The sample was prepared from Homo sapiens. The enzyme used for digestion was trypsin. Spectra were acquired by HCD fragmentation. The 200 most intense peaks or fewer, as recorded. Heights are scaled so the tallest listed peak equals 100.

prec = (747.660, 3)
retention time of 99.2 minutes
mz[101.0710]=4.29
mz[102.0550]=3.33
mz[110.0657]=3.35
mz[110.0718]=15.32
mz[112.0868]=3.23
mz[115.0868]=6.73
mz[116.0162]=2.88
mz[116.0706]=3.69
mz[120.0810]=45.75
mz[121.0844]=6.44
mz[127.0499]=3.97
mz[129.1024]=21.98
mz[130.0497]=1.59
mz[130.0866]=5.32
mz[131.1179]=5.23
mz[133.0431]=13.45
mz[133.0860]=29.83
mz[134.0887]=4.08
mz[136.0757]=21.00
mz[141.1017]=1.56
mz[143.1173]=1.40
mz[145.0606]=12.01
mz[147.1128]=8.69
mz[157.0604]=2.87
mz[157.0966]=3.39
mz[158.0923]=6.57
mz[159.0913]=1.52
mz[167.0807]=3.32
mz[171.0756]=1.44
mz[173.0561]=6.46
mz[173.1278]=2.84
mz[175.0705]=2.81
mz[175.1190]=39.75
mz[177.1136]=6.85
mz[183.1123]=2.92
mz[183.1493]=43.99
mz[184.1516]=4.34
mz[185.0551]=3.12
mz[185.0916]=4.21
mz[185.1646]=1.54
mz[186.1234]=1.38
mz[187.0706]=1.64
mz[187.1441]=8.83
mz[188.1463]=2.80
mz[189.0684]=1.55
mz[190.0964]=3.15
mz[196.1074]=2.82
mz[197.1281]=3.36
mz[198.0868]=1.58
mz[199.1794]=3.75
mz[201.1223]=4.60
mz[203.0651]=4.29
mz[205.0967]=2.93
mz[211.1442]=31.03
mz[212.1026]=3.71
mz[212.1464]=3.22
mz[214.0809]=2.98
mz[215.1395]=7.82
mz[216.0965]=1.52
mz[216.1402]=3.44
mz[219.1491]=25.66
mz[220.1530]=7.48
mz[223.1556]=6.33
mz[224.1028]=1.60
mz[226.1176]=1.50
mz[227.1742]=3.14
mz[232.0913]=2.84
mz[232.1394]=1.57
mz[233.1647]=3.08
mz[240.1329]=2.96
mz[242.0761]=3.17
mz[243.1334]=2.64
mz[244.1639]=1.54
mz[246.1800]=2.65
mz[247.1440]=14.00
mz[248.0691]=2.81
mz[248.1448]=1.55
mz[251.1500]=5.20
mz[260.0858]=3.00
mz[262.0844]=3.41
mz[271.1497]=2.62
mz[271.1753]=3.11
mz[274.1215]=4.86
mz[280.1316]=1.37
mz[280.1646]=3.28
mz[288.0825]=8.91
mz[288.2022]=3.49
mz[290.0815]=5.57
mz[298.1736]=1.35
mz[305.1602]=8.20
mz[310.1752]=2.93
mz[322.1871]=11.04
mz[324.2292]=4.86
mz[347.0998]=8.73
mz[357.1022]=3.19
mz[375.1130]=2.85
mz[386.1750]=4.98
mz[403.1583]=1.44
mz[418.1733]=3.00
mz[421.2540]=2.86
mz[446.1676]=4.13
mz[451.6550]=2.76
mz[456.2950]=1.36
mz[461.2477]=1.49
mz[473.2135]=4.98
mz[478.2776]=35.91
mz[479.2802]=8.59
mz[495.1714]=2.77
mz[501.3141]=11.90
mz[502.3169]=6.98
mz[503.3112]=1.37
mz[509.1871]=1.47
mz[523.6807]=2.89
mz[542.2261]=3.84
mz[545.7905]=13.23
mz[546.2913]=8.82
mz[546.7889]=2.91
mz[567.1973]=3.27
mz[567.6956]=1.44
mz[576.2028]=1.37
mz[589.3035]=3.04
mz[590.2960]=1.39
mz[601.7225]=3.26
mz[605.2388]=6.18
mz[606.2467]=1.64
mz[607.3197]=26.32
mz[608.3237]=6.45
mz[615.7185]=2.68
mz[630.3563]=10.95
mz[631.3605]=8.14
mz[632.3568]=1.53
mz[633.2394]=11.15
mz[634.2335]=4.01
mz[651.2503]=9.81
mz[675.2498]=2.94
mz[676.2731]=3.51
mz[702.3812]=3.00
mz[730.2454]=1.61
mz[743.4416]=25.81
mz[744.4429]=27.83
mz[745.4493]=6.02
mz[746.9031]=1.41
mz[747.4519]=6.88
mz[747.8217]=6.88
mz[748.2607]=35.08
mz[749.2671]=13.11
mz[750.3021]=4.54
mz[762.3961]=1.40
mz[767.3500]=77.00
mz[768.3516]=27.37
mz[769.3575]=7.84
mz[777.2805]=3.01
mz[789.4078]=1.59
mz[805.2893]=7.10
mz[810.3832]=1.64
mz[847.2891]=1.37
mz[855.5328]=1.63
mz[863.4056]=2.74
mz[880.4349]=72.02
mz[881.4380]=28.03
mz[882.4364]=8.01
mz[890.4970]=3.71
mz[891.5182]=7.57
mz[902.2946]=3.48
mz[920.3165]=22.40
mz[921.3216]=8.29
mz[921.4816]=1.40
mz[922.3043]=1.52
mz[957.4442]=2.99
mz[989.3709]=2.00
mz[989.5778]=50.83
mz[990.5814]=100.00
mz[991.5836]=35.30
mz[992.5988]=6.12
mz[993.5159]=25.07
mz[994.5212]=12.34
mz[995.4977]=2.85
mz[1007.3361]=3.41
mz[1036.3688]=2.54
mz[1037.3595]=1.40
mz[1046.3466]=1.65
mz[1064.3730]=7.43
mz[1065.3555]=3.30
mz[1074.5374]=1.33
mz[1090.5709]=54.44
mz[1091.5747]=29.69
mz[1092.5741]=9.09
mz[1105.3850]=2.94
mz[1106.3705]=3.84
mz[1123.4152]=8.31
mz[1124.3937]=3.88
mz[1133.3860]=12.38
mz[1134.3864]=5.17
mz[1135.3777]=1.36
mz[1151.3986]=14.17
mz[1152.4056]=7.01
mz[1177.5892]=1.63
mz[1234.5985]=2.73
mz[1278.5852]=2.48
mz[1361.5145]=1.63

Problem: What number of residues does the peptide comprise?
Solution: Its length is 21 residues.

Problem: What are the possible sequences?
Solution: GGRDSC[+57.0215]N[+0.9840]GDSGSPLLC[+57.0215]EGVFR
How sure: very strong, 99%

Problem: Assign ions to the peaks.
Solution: 102.0550 immonium E, 112.0868 immonium R-NH3, 120.0810 immonium F, 121.0844 immonium F M+1, 127.0499 int SG-H2O, 129.1024 int GV-CO, 133.0431 immonium C(cam), 145.0606 int SG, 157.0966 int GV, 158.0923 y1-NH3, 167.0807 int SP-H2O, 173.0561 int N[+0.9840]G, 175.0705 int DS-CO, 175.1190 y1, 183.1493 int PL-CO, 184.1516 int PL-CO M+1, 185.0551 int DS-H2O, 185.0916 int SP, 187.0706 int EG, 199.1794 int LL-CO, 203.0651 int DS, 211.1442 int PL, 212.1464 int PL M+1, 214.0809 int SGS-H2O, 219.1491 int VF-CO, 220.1530 int VF-CO M+1, 227.1742 int LL, 232.0913 int SGS, 242.0761 int GDS-H2O, 247.1440 int VF, 248.0691 int SC[+57.0215], 248.1448 int VF M+1, 260.0858 int GDS, 262.0844 int C[+57.0215]E-CO, 271.1497 b3, 274.1215 int LC[+57.0215], 280.1646 int SPL-H2O, 288.0825 int N[+0.9840]GD, 290.0815 int C[+57.0215]E, 298.1736 int SPL, 305.1602 y2-NH3, 322.1871 y2, 324.2292 int PLL, 347.0998 int C[+57.0215]EG, 375.1130 int N[+0.9840]GDS, 386.1750 b4, 421.2540 y3, 446.1676 int C[+57.0215]EGV, 451.6550 b9-H2O^2+, 461.2477 y4-NH3, 473.2135 b5, 478.2776 y4, 479.2802 y4 M+1, 495.1714 b10-H2O^2+, 523.6807 b11-H2O^2+, 545.7905 y9^2+, 546.2913 y9^2+ M+1, 546.7889 y9^2+ M+2, 567.1973 b12-H2O^2+, 567.6956 b12-H2O^2+ M+1, 576.2028 b12^2+, 589.3035 y10^2+, 590.2960 y5-NH3, 607.3197 y5, 608.3237 y5 M+1, 615.7185 b13-H2O^2+, 633.2394 b6, 767.3500 y6, 768.3516 y6 M+1, 769.3575 y6 M+2, 805.2893 b8, 863.4056 y7-NH3, 880.4349 y7, 881.4380 y7 M+1, 882.4364 y7 M+2, 920.3165 b9, 921.3216 b9 M+1, 993.5159 y8, 994.5212 y8 M+1, 1036.3688 a11, 1064.3730 b11, 1090.5709 y9, 1091.5747 y9 M+1, 1092.5741 y9 M+2, 1133.3860 b12-H2O, 1134.3864 b12-H2O M+1, 1151.3986 b12, 1152.4056 b12 M+1

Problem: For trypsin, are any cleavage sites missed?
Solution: After R3; 1 in total.

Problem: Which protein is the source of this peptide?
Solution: Granzyme A (GZMA, P12544), residues 203 to 223.

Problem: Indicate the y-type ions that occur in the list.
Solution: y1, y2, y3, y4, y5, y6, y7, y8, y9 and y10.

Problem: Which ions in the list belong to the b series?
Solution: b3, b4, b5, b6, b8, b9, b11 and b12.